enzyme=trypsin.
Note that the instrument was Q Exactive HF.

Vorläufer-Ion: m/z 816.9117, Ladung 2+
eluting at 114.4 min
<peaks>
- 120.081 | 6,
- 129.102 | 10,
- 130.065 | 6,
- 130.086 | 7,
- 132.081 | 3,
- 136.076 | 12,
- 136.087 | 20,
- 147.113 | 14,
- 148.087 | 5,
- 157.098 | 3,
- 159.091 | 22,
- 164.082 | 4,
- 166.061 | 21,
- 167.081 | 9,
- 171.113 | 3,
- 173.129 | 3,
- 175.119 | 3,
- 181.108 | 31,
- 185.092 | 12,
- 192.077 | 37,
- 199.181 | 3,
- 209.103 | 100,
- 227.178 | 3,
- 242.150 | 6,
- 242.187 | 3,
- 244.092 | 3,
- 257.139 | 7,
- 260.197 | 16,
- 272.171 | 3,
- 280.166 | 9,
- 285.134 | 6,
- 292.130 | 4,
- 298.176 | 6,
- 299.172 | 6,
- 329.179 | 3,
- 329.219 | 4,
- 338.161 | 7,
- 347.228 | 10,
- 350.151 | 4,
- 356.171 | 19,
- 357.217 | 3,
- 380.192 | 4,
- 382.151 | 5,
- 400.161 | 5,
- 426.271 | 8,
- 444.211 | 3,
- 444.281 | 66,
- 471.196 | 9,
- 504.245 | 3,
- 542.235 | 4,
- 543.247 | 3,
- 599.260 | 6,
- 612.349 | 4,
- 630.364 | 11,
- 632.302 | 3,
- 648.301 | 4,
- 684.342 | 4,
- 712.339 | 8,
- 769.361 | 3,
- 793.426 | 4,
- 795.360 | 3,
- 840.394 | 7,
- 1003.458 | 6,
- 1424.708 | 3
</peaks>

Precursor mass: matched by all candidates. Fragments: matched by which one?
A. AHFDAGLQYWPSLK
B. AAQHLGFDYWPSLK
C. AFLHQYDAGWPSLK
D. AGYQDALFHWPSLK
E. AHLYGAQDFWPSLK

AHFDAGLQYWPSLK, choice A. b and y ions matched in the spectrum: 15 for A, 8 for B, 6 for C, 7 for D and 8 for E.

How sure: 0.99
Identified fragments:
m/z 147.113: y1
m/z 260.197: y2
m/z 347.228: y3
m/z 444.281: y4
m/z 630.364: y5
m/z 793.426: y6
m/z 1424.708: y12
m/z 209.103: b2
m/z 356.171: b3
m/z 471.196: b4
m/z 542.235: b5
m/z 599.260: b6
m/z 712.339: b7
m/z 840.394: b8
m/z 1003.458: b9
m/z 129.102: y1-H2O
m/z 130.086: y1-NH3
m/z 242.187: y2-H2O
m/z 329.219: y3-H2O
m/z 426.271: y4-H2O
m/z 612.349: y5-H2O
m/z 338.161: b3-H2O
m/z 181.108: a2
m/z 684.342: a7
m/z 157.098: int(PS-CO)
m/z 167.081: int(PS-H2O)
m/z 171.113: int(GL)
m/z 185.092: int(PS)
m/z 242.150: int(LQ)
m/z 244.092: int(DAG)
m/z 257.139: int(HF-CO)
m/z 280.166: int(PSL-H2O)
m/z 285.134: int(HF)
m/z 292.130: int(QY)
m/z 298.176: int(PSL)
m/z 299.172: int(GLQ)
m/z 350.151: int(YW)
m/z 400.161: int(HFD)
m/z 120.081: imm(F)
m/z 136.076: imm(Y)
m/z 159.091: imm(W)